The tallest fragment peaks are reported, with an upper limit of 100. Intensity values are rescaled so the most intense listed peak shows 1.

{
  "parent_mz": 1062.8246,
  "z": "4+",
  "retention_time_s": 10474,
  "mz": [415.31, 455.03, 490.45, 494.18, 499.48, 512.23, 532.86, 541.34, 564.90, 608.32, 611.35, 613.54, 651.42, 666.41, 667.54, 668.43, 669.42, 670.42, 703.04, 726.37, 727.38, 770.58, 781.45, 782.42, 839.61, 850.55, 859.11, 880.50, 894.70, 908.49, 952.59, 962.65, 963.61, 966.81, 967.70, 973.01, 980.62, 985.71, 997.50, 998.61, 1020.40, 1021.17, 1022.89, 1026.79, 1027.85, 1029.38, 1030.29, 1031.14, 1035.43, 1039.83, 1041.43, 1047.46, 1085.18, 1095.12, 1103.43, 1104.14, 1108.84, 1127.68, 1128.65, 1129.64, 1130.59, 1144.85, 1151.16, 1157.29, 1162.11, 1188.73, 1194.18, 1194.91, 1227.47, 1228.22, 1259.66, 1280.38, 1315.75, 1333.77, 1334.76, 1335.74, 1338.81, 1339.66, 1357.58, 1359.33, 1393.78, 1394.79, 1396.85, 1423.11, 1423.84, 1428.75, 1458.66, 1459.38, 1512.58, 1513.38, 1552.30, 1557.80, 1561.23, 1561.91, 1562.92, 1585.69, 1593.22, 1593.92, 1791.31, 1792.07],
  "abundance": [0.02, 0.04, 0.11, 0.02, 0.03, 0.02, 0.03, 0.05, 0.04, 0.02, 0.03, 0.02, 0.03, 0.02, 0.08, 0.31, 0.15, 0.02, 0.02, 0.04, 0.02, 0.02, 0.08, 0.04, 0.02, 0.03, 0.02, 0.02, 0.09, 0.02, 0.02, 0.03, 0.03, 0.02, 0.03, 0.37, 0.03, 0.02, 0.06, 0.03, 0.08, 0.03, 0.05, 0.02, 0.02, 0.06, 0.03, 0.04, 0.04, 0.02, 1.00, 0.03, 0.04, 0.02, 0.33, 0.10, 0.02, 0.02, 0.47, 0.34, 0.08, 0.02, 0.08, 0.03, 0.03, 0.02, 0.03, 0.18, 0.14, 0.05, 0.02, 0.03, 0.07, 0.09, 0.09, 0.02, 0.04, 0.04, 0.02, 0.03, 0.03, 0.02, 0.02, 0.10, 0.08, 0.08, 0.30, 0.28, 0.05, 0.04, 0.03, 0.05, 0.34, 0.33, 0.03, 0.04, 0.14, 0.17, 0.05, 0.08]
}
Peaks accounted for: b(9) = 1128.65 | y(28)^2 = 1561.23 | b(9) iso1 = 1129.64 | b(17)^2 = 1103.43 | y(6) = 668.43 | b(24)^2 = 1458.66 | y(6) iso1 = 669.42 | b(27)^2 = 1593.22 | b(23)^2 = 1423.11 | y(13) = 1333.77 | y(13) iso1 = 1334.76 | y(7) = 781.45 | y(13)^2 = 667.54 | b(8) = 997.50 | y(27)^2 = 1512.58 | y(7) iso1 = 782.42 | b(5) = 726.37 | y(6)-NH3 = 651.42 | b(8) iso1 = 998.61 | b(8)-NH3 = 980.62 | y(10)^2 = 532.86 | b(4) = 611.35 | y(9) = 967.70 | b(12) = 1393.78 | b(2) = 415.31 | b(3) = 512.23 | b(12) iso1 = 1394.79 | b(5) iso1 = 727.38
Interpretation: [TMT6plex]-GQPVDLSAMPPAPEDLK[TMT6plex]PQQASQAPTAPSVIPPAVER
How sure: very strong, 99%
Elemental formula: C182[13C]8H309N47[15N]2O58S
Theoretical neutral mass: 4247.2666 Da
Error: +0.6 ppm
Matched intensity: 41%
Backbone bonds with an ion: 15 of 36
Organism: Homo sapiens
Precursor neutral mass: 4247.269 Da
Residues whose order the peaks leave open: G1-Q2, L6-A8, P11-A12, P13-K17, P18-Q23, P25-A27, S29-V30, P32-R37

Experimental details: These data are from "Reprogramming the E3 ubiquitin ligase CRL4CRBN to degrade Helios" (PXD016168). Organism of origin: Homo sapiens. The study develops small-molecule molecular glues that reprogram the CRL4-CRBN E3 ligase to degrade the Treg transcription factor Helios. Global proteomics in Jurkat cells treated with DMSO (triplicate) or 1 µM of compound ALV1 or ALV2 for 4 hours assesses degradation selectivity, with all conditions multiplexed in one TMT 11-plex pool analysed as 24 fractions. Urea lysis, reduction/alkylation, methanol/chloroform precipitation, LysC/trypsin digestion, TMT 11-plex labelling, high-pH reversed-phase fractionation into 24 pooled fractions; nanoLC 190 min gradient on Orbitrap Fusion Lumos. Experimental condition: run type: fraction series; strain: Jurkat; material: cells; health: T-cell acute lymphoblastic leukemia cell line; time: 4 hours; tmt channels: vehicle (DMSO) x3, ALV1 1 µM, ALV2 1 µM; fraction: 24. Peptides were generated by digestion with trypsin. Spectra from Orbitrap Fusion Lumos, fragmentation method CID. The fragment scans are low resolution (about ±0.5 m/z).